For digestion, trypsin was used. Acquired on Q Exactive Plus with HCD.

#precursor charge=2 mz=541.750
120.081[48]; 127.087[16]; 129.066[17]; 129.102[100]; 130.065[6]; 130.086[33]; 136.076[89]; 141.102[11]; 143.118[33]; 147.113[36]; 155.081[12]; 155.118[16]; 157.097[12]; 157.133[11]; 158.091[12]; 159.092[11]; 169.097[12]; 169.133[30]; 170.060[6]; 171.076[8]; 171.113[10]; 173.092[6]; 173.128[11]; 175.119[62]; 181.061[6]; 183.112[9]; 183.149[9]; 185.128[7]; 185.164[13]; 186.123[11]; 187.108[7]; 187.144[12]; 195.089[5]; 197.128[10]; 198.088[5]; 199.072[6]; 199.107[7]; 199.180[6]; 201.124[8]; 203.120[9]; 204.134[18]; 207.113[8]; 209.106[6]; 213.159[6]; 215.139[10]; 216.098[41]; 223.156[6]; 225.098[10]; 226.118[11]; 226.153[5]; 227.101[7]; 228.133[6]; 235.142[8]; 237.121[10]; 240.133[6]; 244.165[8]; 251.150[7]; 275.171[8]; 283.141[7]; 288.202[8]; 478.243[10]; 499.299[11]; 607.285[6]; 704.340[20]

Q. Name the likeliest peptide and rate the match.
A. TNYPEMTAR
ID confidence: very strong, 99%

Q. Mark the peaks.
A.
175.119: y1
478.243: y4
607.285: y5
704.340: y6
216.098: b2
158.091: y1-17
198.088: b2-18
199.072: b2-17
136.076: Y immonium

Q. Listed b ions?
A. b2.